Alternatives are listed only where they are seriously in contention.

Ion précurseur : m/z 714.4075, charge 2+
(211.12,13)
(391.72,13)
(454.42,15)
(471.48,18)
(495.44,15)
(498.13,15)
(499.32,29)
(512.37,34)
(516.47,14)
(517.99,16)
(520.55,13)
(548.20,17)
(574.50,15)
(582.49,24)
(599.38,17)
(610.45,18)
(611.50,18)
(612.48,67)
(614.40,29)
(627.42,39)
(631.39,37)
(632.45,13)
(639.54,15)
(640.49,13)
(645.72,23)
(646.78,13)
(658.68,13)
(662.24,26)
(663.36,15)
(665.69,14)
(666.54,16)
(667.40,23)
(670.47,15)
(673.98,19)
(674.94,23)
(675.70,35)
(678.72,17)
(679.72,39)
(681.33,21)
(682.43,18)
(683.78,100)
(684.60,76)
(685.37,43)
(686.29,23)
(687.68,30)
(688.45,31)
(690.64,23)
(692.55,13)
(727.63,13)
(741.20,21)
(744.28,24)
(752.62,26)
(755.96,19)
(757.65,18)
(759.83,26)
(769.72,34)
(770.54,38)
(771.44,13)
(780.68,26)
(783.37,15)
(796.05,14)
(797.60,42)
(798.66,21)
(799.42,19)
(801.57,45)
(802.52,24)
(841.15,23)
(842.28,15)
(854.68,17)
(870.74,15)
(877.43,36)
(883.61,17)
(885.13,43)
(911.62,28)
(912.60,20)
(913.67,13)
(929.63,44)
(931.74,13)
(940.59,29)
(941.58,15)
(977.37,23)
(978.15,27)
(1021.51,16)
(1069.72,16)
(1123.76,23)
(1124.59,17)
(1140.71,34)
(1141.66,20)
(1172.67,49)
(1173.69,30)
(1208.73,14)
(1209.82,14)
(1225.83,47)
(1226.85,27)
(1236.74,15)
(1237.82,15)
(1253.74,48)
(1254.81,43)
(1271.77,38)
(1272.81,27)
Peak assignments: [(574.50, "y6"), (631.39, "y7 +G"), (801.57, "y9 +GL"), (929.63, "y10 +Q"), (1172.67, "y13 +GSV"), (1271.77, "y14 +V"), (499.32, "b5"), (627.42, "b6 +Q"), (797.60, "b8 +GL"), (911.62, "b10 +GG"), (1069.72, "b12 +TG"), (1140.71, "b13 +A"), (1253.74, "b14 +L"), (614.40, "y7-17"), (610.45, "b6-17"), (667.40, "b7-17"), (1236.74, "b14-17"), (471.48, "a5"), (599.38, "a6"), (632.45, "y7 iso1"), (798.66, "b8 iso1"), (802.52, "y9 iso1"), (1141.66, "b13 iso1"), (1173.69, "y13 iso1"), (1237.82, "b14-17 iso1"), (1254.81, "b14 iso1"), (1272.81, "y14 iso1")]
Best hit: RVGSVQGLGGTGALR
Probability: 0.99
Formula: C59H106N22O19; Calculated monoisotopic mass: 1426.8005 Da; Precursor mass error: -0.0 ppm; Share of listed intensity explained: 31%; Cleavages seen: 10 of 14; Protein: Aspartate aminotransferase, cytoplasmic (GOT1, P00504); Protein positions: 99-113; Taxon: Gallus gallus; Observed mass: 1426.800 Da; Order not shown by the fragments: G3-V5, G7-L8, T11-G12

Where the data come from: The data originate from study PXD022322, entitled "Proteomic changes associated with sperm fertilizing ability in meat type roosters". The origin of the sample is Gallus gallus. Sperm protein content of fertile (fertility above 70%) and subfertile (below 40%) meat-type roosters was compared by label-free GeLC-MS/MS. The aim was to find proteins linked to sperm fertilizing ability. Sperm proteins separated by SDS-PAGE, gel slices reduced, alkylated, trypsin digested; nanoLC (C18, 90 min gradient) on LTQ Orbitrap Velos, positive DDA, CID, triplicate injections. Experimental condition: material: spermatozoa. Peptides were produced with trypsin as the protease. The measurements were made on LTQ Orbitrap Velos. Fragment tolerance: 0.5 m/z.